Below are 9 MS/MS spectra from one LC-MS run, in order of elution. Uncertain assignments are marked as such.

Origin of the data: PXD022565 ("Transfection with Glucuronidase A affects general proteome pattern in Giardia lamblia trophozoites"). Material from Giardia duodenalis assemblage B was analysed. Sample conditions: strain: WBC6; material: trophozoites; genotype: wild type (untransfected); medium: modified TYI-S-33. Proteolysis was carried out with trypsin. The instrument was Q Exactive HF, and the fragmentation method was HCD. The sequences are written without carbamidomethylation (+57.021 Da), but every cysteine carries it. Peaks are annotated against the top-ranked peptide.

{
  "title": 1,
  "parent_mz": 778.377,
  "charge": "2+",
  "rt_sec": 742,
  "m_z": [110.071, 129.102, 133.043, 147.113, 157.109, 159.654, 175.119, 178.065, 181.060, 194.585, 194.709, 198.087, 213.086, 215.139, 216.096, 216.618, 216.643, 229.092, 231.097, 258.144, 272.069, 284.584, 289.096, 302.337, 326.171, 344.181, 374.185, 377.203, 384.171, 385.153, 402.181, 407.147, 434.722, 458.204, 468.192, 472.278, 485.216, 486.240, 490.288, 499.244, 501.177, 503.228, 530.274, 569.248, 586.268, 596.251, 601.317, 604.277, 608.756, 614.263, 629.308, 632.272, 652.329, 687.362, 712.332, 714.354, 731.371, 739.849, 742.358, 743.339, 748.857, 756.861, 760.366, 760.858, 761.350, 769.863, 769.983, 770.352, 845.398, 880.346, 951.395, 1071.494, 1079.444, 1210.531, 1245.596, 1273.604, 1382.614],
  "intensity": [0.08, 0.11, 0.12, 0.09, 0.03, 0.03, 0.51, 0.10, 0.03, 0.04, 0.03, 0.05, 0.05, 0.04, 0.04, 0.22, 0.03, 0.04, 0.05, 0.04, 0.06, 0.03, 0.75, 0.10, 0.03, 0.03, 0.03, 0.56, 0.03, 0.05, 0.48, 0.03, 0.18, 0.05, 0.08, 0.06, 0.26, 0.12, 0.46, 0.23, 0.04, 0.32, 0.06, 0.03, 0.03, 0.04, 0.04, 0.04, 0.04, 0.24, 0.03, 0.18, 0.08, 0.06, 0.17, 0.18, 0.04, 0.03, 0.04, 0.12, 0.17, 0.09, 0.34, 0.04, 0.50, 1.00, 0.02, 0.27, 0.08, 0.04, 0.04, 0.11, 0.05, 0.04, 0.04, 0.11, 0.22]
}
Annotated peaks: none made
Proposed peptide: no peptide assigned

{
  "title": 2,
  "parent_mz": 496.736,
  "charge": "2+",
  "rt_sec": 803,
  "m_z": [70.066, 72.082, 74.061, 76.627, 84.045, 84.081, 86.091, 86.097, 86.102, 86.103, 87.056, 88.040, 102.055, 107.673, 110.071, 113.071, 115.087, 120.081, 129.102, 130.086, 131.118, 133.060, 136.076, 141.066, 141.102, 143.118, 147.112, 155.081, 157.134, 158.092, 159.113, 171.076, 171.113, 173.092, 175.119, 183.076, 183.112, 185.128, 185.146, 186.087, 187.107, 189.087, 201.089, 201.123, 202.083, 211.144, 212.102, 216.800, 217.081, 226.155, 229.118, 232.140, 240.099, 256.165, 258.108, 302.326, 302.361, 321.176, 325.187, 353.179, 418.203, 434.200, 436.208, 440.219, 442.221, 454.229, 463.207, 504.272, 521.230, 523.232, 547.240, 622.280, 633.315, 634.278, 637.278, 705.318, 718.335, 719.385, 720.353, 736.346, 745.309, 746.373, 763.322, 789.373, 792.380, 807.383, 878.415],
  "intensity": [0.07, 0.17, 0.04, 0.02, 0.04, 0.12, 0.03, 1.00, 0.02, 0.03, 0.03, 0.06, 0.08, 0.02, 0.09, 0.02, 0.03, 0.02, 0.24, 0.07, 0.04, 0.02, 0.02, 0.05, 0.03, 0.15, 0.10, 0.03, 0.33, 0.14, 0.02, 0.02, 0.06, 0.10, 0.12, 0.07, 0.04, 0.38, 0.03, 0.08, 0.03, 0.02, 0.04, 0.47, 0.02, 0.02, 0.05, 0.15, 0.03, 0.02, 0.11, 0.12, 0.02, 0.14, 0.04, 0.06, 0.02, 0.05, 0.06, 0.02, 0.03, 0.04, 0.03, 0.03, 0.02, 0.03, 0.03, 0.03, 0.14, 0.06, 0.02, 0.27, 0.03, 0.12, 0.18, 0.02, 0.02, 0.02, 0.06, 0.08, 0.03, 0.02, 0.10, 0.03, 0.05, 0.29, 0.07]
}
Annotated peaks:
175.119	y1 +R
232.140	y2 +G
434.200	y4 +SD
521.230	y5 +S
622.280	y6 +T
792.380	y8 +GL
201.089	b2 +EA
258.108	b3 +G
158.092	y1-NH3
718.335	y7-NH3
183.076	b2-H2O
240.099	b3-H2O
353.179	b4-H2O
454.229	b5-H2O
102.055	a1
173.092	a2
74.061	Imm-T
84.045	Imm-E-H2O
86.097	Imm-L/I
88.040	Imm-D
Proposed peptide: EAGLTSSDGR [high]
Likely co-fragmented peptide: LAAVNSDSSK, 2+, precursor 496.26. Ions: y1 147.112, b2 185.128, b3 256.165, y3 321.176, y5 523.232, y6 637.278, y7 736.346, y8 807.383, y9 878.415

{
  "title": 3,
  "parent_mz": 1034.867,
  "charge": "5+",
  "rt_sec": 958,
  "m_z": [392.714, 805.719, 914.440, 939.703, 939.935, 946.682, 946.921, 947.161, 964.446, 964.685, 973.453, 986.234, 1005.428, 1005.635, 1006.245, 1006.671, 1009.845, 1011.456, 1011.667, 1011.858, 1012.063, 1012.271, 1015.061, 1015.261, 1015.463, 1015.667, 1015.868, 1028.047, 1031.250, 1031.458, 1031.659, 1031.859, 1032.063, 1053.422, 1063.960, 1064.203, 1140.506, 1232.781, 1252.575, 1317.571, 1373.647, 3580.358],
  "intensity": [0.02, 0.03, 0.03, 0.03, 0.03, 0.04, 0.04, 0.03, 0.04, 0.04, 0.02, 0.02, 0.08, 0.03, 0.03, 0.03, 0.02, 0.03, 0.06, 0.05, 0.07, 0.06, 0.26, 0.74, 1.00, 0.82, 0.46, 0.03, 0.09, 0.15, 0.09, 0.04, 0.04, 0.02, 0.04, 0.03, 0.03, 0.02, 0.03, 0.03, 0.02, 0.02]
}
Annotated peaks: none made
Proposed peptide: no peptide assigned

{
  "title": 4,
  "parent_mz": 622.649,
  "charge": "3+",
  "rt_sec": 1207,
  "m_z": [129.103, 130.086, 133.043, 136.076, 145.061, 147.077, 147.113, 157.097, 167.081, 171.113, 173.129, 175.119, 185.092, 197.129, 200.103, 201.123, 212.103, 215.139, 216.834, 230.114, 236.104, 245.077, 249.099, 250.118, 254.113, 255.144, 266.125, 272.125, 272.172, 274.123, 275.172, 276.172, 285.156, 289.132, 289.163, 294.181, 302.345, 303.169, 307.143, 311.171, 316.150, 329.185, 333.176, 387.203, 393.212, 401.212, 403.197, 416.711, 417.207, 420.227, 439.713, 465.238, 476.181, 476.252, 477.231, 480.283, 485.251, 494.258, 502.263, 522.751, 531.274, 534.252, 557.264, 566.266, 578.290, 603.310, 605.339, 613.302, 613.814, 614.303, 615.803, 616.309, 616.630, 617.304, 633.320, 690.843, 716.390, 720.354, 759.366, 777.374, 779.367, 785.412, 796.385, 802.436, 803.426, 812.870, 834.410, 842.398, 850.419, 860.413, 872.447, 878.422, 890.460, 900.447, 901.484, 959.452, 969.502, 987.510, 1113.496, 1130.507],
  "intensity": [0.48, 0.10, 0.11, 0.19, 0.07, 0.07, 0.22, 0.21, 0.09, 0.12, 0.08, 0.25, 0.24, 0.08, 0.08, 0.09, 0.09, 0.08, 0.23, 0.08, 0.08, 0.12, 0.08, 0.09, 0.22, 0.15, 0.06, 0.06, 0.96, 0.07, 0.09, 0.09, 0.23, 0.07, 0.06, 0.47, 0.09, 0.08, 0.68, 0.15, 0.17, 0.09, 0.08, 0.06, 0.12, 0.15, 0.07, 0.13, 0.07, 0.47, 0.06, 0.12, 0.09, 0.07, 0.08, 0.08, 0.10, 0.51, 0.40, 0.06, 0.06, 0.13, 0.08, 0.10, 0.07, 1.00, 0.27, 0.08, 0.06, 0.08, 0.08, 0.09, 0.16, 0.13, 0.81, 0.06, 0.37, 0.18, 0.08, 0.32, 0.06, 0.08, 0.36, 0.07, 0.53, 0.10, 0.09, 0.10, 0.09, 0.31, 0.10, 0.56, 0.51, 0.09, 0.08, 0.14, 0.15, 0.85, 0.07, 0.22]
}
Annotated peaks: none made
Proposed peptide: unassigned
Some peaks fit a peptide that may have been co-isolated: KSSSSGVSGTPSSLTTEPR, 3+, precursor 622.32. Ions: y1 175.119, y2 272.172, b3 303.169, y3 401.212, b5 477.231, y4 502.263, b6 534.252, y5 603.310, b7 633.320, y6 716.390, b8 720.354, b9 777.374, y7 803.426, b10 878.422, y8 890.460, y9 987.510

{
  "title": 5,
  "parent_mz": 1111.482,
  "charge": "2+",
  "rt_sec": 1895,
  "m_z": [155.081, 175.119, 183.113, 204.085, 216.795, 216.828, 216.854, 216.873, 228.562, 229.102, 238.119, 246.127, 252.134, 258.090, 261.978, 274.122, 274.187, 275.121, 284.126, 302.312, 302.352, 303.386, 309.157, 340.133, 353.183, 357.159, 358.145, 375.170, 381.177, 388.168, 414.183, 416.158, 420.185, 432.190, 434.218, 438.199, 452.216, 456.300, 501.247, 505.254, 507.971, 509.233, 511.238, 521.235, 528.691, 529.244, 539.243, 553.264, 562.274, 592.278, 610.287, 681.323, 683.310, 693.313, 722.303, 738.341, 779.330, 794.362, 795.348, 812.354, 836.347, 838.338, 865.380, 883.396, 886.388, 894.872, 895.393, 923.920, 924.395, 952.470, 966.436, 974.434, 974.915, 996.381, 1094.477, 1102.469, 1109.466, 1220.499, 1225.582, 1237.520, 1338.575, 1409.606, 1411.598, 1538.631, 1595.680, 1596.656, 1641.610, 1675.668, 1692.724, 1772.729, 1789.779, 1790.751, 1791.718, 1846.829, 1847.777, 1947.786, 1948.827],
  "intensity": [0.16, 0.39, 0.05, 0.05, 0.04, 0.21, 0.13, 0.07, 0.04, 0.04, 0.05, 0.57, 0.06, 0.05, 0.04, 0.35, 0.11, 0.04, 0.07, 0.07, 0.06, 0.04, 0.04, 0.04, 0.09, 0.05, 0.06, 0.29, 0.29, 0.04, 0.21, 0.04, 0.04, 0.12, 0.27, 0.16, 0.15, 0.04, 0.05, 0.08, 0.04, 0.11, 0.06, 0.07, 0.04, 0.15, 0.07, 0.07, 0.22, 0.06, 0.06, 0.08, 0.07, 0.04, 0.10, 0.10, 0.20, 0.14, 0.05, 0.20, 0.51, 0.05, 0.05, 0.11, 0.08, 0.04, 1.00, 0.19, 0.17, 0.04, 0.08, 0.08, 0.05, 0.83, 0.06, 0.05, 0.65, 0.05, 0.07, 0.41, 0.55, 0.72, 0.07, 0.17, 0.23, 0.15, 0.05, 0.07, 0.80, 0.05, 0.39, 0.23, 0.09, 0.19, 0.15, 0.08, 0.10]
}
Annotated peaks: none made
Proposed peptide: not identified

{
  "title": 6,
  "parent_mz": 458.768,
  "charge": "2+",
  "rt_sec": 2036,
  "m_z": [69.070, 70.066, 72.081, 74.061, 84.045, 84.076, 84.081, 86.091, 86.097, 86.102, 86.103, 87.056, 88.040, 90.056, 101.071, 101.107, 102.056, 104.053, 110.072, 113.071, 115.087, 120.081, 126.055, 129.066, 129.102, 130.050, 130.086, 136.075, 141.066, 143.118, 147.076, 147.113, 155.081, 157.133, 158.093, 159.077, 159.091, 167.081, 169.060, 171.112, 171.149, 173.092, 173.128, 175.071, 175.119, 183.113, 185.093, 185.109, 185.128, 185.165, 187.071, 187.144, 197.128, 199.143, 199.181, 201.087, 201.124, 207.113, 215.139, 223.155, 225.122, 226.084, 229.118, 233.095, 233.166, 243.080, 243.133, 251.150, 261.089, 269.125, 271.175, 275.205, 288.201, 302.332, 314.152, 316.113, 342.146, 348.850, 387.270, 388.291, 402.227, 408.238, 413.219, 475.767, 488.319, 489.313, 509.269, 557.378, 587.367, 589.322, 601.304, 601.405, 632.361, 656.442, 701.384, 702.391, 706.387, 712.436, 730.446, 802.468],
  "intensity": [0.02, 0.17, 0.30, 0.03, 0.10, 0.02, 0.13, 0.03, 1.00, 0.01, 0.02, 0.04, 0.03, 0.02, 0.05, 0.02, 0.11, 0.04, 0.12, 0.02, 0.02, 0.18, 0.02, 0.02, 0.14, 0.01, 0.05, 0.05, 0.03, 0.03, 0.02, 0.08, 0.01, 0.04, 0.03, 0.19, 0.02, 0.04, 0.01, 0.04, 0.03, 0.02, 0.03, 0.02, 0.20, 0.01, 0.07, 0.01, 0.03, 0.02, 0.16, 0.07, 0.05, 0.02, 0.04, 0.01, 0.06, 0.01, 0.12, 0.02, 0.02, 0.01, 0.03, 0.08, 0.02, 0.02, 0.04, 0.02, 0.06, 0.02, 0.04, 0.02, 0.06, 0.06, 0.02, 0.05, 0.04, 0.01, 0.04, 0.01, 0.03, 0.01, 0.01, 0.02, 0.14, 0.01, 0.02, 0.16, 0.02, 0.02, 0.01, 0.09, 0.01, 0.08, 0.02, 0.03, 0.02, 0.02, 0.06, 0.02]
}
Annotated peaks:
175.119	y1 +R
288.201	y2 +L
387.270	y3 +V
557.378	y5 +VA
656.442	y6 +V
261.089	b2 +EM
158.093	y1-NH3
271.175	y2-NH3
243.080	b2-H2O
342.146	b3-H2O
102.056	a1
233.095	a2
72.081	Imm-V
84.045	Imm-E-H2O
86.097	Imm-L/I
104.053	Imm-M
Proposed peptide: EMVVAVLR [moderate]

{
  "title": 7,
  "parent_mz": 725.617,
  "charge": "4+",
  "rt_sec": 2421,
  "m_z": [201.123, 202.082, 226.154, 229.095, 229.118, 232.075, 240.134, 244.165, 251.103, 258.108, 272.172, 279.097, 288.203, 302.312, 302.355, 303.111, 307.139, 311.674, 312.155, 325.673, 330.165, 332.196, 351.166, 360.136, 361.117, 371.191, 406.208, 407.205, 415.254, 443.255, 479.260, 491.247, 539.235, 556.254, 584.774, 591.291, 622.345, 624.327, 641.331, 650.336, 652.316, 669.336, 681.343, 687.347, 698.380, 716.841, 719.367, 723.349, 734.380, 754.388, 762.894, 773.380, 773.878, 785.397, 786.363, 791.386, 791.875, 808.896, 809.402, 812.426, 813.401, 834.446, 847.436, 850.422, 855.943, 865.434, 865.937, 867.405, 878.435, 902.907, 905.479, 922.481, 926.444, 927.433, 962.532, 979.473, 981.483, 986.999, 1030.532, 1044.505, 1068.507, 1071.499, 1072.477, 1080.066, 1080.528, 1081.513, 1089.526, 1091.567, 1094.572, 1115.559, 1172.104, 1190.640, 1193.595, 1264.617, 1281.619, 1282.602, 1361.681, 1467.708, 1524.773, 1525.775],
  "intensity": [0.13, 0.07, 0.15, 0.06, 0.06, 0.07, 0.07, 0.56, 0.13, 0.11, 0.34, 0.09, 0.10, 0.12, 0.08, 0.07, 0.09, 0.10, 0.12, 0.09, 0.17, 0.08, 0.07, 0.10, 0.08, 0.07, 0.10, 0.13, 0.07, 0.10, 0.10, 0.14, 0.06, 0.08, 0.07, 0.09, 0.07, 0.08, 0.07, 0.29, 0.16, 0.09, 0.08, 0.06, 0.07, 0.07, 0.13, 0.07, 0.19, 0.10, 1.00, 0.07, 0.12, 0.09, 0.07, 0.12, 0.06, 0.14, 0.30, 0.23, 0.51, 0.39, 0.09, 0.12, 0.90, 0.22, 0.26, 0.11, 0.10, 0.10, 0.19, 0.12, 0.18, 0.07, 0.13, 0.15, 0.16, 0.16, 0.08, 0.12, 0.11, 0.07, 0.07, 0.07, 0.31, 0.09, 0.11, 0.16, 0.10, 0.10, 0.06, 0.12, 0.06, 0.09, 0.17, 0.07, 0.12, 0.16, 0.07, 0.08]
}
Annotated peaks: none made
Proposed peptide: unknown
Some peaks fit a peptide that may have been co-isolated: GMNGPVIAADYVSVGGGYVEKPEHNLPK, 4+, precursor 725.37. Ions: y2 244.165, b3 303.111, b4 360.136, b6 556.254, b7 669.336, y7 834.446, b10 926.444, y14 1524.773

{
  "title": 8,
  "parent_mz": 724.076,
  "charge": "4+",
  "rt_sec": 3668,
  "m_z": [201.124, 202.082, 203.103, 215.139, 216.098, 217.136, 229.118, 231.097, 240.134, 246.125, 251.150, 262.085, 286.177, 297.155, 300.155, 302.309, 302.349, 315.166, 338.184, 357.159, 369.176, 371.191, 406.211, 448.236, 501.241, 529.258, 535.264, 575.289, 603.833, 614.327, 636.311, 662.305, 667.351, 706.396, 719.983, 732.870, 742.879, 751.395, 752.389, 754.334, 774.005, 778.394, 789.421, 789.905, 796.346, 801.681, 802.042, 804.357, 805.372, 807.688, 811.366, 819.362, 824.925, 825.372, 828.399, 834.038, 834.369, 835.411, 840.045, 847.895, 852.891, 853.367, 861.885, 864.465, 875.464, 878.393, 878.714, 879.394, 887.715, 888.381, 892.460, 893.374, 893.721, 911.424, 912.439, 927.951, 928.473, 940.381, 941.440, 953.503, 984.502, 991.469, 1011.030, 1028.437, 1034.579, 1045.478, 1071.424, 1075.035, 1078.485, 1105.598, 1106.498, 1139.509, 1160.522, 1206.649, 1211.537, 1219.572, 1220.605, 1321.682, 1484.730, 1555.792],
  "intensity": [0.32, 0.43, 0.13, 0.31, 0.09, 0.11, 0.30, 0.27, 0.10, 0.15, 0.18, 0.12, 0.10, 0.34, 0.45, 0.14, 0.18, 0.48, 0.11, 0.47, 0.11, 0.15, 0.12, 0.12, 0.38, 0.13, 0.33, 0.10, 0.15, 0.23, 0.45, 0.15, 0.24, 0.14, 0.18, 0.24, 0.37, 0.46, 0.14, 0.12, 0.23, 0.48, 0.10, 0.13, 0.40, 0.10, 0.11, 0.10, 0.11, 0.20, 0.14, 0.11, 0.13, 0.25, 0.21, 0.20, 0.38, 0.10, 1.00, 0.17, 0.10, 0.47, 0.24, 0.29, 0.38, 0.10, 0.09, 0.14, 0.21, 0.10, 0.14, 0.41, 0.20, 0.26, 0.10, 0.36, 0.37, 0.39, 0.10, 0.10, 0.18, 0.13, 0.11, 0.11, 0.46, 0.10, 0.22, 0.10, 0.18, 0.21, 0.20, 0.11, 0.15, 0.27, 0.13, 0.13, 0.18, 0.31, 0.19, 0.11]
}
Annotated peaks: none made
Proposed peptide: none found

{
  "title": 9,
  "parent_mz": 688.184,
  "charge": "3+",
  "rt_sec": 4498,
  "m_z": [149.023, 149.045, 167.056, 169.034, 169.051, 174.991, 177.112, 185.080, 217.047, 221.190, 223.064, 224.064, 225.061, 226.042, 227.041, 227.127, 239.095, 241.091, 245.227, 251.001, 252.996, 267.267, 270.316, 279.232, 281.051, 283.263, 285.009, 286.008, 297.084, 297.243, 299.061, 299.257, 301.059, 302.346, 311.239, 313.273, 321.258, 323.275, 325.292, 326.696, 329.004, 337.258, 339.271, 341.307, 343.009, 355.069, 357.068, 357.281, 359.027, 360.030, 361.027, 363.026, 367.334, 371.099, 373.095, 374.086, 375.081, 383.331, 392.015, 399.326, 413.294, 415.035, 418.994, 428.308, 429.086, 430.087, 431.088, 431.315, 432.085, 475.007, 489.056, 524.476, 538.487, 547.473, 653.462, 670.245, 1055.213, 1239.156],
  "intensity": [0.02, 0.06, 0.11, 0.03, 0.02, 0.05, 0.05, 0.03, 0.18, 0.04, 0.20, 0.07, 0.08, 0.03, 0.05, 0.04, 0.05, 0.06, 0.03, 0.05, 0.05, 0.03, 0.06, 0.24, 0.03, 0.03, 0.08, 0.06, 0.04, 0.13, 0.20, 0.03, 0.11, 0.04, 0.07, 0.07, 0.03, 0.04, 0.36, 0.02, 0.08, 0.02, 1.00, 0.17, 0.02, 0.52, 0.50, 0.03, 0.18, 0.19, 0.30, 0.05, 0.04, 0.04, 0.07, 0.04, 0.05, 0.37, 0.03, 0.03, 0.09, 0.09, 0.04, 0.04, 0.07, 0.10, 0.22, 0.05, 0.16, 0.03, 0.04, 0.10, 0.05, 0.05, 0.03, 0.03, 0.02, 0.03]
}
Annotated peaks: none made
Proposed peptide: none found